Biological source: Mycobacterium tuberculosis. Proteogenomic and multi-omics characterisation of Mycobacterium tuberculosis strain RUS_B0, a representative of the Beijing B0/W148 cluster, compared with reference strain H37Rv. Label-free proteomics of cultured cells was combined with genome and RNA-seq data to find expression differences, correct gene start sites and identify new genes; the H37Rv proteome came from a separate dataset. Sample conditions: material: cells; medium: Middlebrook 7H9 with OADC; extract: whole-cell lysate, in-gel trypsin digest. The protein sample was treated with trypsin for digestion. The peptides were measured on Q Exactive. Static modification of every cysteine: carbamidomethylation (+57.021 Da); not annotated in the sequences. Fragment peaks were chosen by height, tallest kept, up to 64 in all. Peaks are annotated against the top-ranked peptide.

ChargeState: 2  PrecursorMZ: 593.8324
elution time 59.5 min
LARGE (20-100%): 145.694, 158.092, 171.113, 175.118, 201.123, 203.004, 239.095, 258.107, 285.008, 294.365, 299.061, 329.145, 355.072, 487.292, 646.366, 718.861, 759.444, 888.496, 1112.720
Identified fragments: y1 at 175.118 | y5 at 646.366 | y6 at 759.444 | y7 at 888.496 | b2 at 171.113 | y1-NH3 at 158.092 | int AQE at 329.145
Call: VAQELAWLTR - near certain
PTMs: none
Order taken from the database: V1-A2, A6-T9